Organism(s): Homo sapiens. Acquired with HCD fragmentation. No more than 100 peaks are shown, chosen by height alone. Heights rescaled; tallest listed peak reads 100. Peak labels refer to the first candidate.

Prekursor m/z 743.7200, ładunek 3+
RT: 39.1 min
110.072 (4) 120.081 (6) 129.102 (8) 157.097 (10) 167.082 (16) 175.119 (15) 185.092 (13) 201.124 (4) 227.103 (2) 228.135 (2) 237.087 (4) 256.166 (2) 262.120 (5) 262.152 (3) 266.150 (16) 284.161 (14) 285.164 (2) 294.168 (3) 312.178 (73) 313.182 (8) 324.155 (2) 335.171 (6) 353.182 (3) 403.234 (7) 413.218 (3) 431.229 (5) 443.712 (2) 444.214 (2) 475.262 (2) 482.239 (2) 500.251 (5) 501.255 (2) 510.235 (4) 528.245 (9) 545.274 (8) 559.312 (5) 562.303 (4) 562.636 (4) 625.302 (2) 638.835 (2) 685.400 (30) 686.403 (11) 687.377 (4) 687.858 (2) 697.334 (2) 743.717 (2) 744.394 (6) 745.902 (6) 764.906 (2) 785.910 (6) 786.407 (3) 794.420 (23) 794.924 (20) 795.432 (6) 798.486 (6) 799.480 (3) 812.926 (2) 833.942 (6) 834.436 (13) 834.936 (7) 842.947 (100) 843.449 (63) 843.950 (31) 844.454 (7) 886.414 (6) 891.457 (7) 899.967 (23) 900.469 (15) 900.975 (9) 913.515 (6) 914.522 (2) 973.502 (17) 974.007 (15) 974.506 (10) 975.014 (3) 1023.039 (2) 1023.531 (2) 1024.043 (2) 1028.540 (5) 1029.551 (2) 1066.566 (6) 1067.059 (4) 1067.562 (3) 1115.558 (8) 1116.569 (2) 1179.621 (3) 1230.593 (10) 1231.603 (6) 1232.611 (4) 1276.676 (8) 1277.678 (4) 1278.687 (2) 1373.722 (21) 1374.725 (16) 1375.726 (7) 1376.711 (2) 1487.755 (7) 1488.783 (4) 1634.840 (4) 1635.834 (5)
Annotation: 175.119 = y1 +R; 312.178 = y2 +H; 745.902 = y13²⁺; 794.420 = y14²⁺ +P; 842.947 = y15²⁺ +P; 899.967 = y16²⁺ +N; 973.502 = y17²⁺ +F; 1023.039 = y18²⁺ +V; 185.092 = b2 +PS; 284.161 = b3 +V; 431.229 = b4 +F; 545.274 = b5 +N; 294.168 = y2-H2O; 1376.711 = y12-NH3; 785.910 = y14-NH3²⁺; 833.942 = y15-H2O²⁺; 834.436 = y15-NH3²⁺; 891.457 = y16-NH3²⁺; 167.082 = b2-H2O; 266.150 = b3-H2O; 413.218 = b4-H2O; 528.245 = b5-NH3; 625.302 = b6-NH3; 157.097 = a2; 256.166 = a3; 403.234 = a4; 228.135 = internal QV; 262.120 = internal FN; 110.072 = immonium H; 120.081 = immonium F; 285.164 = b3 M+1; 313.182 = y2 M+1; 786.407 = y14-NH3²⁺ M+1; 794.924 = y14²⁺ M+1; 795.432 = y14²⁺ M+2; 834.936 = y15-NH3²⁺ M+1; 843.449 = y15²⁺ M+1; 843.950 = y15²⁺ M+2; 844.454 = y15²⁺ M+3; 900.469 = y16²⁺ M+1; 900.975 = y16²⁺ M+2; 974.007 = y17²⁺ M+1; 974.506 = y17²⁺ M+2; 975.014 = y17²⁺ M+3
Ranked matches:
1. PSVFNPPPSRPLQVNTADHR [0.90]
Formula: C98H153N31O29
Mass error: -3.1 ppm
Bond coverage: 8 of 19
Protein: FAS-associated factor 2 (FAF2, Q96CS3)
Measured neutral mass: 2228.138 Da
Order taken from the database: P1-S2, P8-D18